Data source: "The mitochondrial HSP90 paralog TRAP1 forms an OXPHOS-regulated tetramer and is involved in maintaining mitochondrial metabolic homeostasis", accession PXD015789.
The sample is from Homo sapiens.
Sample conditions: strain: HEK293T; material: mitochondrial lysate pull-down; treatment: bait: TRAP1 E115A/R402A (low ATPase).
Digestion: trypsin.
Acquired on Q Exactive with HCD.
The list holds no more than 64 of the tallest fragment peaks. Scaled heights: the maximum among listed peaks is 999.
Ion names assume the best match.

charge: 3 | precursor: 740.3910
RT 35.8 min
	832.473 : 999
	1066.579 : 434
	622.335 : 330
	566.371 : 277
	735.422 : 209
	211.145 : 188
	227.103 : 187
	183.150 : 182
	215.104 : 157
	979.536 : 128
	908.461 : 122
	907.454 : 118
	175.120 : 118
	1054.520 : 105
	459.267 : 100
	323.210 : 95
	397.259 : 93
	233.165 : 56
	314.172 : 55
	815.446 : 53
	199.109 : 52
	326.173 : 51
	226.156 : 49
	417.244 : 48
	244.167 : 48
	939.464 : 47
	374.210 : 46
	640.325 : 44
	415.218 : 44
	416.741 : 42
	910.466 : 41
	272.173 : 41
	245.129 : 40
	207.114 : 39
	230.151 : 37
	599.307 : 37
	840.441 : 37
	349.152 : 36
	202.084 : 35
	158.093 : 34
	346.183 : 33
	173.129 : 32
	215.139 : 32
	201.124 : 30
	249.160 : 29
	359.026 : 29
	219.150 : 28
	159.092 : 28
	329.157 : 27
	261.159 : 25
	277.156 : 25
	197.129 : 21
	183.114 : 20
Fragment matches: {"175.120": "y1", "346.183": "y3", "459.267": "y4", "622.335": "y5", "735.422": "y6", "832.473": "y7", "416.741": "y7++", "979.536": "y8", "1066.579": "y9", "215.104": "b2", "314.172": "b3", "415.218": "b4", "907.454": "b8", "1054.520": "b9", "158.093": "y1-NH3", "329.157": "y3-NH3", "815.446": "y7-NH3", "173.129": "internal VT-CO", "183.114": "internal VT-H2O", "183.150": "internal PL-CO", "201.124": "internal VT", "202.084": "internal SN", "211.145": "internal PL", "230.151": "internal TK", "245.129": "internal FP", "249.160": "internal LY-CO", "277.156": "internal LY", "349.152": "internal SNF", "374.210": "internal PLY", "908.461": "b8 iso1"}
Proposed sequence: DVVTKYSNFVSFPLYLNGR
Certainty: 99%
Mods: none
Molecular formula: C104H155N25O29
Mass error: +4.0 ppm
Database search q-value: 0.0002
Protein match: Heat shock protein 75 kDa, mitochondrial (TRAP1, Q12931)
Residues: 272-290
Precursor neutral mass: 2218.151 Da
Residues the ladder does not order: D1-V2, K5-N8, N17-G18